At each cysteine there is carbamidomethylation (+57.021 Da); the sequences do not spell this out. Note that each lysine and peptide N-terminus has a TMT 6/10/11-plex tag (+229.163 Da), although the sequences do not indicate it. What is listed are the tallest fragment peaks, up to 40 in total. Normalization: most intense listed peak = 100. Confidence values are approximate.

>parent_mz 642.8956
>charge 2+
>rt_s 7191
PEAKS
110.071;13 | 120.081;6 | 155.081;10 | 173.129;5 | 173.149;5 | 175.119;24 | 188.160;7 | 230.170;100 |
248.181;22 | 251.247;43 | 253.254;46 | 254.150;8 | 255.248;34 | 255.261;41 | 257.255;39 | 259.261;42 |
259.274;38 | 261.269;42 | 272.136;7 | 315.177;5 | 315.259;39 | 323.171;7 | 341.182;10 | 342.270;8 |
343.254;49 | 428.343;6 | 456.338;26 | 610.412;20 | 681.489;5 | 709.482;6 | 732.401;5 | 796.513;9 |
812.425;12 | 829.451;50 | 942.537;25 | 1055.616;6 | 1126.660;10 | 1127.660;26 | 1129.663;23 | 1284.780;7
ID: ILPGVSLSNR [0.99]
Modified residues: only the fixed ones; Calculated mass: 1283.7764 Da; Mass error: +0.2 ppm; Explained intensity: 46%; Backbone bonds with an ion: 7 of 9; Source protein: Endothelin-converting enzyme 1 (MGAL_10B047999, A0A8B6EW32); Position in protein: 730-739; Protein's organism: Mytilus galloprovincialis; Precursor neutral mass: 1283.777 Da; Order not fixed by the main ion series: L7-N9
Assignments: 175.12 is y1; 732.40 is y7; 829.45 is y8; 942.54 is y9; 343.25 is b1; 456.34 is b2; 610.41 is b4; 709.48 is b5; 796.51 is b6; 272.14 is y2-NH3; 812.43 is y8-NH3; 315.26 is a1; 428.34 is a2; 681.49 is a5; 1284.78 is parent; 254.15 is int PGV; 341.18 is int PGVS; 230.17 is whole tag

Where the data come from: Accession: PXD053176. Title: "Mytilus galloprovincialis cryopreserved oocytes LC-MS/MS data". Source species: Mytilus galloprovincialis. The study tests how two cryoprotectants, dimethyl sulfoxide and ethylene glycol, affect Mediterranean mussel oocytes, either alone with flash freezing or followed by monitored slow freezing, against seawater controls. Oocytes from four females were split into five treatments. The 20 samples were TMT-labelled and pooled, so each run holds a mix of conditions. Sample conditions: material: oocytes; multiplexed conditions: seawater control, DMSO 1.5 M, ethylene glycol 1.5 M, each cryoprotectant with flash freezing or monitored slow freezing; fraction: 8. Cleavage enzyme: trypsin. Instrument of acquisition: LTQ Orbitrap Elite.